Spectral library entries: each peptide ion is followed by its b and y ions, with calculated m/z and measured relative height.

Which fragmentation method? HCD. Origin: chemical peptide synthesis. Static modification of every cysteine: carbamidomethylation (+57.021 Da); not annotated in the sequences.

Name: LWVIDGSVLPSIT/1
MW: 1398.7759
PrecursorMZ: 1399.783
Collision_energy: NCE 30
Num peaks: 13
120.0655 1 y1
233.1496 6 y2
300.1707 100 b2
320.1816 2 y3
399.2391 98 b3
417.2344 52 y4
512.3231 24 b4
530.3184 23 y5
627.3501 10 b5
684.3715 17 b6
771.4036 23 b7
870.4720 17 b8
983.5560 8 b9

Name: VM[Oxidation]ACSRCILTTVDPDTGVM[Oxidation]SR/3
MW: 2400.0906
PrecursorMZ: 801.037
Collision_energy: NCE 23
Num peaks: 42
175.1190 1 y1
247.1111 9 b2
262.1510 1 y2
318.1482 3 b3
409.1864 2 y3
439.7055 44 y8++
441.1750 6 b7++
478.1789 1 b4
497.2189 14 y9++
497.7170 26 b8++
508.2548 2 y4
546.7531 4 y10++
554.2590 27 b9++
565.2762 8 y5
597.2770 3 y11++
604.7828 16 b10++
647.8008 3 y12++
655.3067 7 b11++
666.3239 14 y6
704.3428 8 y13++
704.8409 3 b12++
721.3120 2 b6
762.3544 21 b13++
781.3509 8 y7
878.4036 100 y8
881.3427 2 b7
918.9181 1 b16++
947.4288 1 b17++
962.4668 2 y17++
993.4306 80 y9
994.4267 42 b8
1042.4821 2 y18++
1078.0006 11 y19++
1092.4990 17 y10
1107.5107 22 b9
1193.5466 13 y11
1208.5585 8 b10
1294.5944 12 y12
1309.6061 4 b11
1407.6785 2 y13
1408.6746 7 b12
1523.7015 13 b13

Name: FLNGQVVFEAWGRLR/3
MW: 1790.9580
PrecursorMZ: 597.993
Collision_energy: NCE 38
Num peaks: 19
175.1190 36 y1
261.1598 21 b2
288.2030 24 y2
379.7246 18 y6++
444.2459 4 y7++
501.3256 7 y4
517.7802 23 y8++
567.3143 27 y9++
616.8486 26 y10++
680.8779 8 y11++
687.4049 4 y5
709.3886 35 y12++
758.4196 33 b7
766.4100 100 y13++
822.9521 13 y14++
887.4846 16 y7
1034.5305 16 b9
1034.5530 16 y8
1133.6215 11 y9

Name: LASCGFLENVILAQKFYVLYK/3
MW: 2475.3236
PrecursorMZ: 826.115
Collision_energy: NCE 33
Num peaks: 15
147.1128 52 y1
185.1284 100 b2
272.1605 35 b3
310.1761 43 y2
423.2602 24 y3
522.3286 10 y4
693.4132 8 y11++
832.4603 25 y6
864.4902 40 y14++
921.0322 39 y15++
1023.0771 30 y17++
1088.6139 21 y8
1159.6510 32 y9
1272.7351 39 y10
1385.8191 27 y11

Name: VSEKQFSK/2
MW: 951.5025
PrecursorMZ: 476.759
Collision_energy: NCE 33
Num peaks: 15
147.1128 53 y1
187.1077 20 b2
234.1448 28 y2
319.1870 7 y5++
381.2133 27 y3
383.7083 8 y6++
427.2243 100 y7++
444.2453 2 b4
509.2718 25 y4
572.3038 9 b5
637.3668 49 y5
719.3723 6 b6
766.4094 36 y6
806.4043 3 b7
853.4414 92 y7

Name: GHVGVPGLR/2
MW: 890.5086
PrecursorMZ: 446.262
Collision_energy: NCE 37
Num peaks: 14
175.1190 16 y1
195.0876 100 b2
271.1765 3 y5++
288.2030 1 y2
294.1561 11 b3
345.2245 1 y3
351.1775 6 b4
417.7509 2 y8++
442.2773 27 y4
450.2459 1 b5
541.3456 4 y5
598.3671 55 y6
604.3202 1 b7
697.4355 48 y7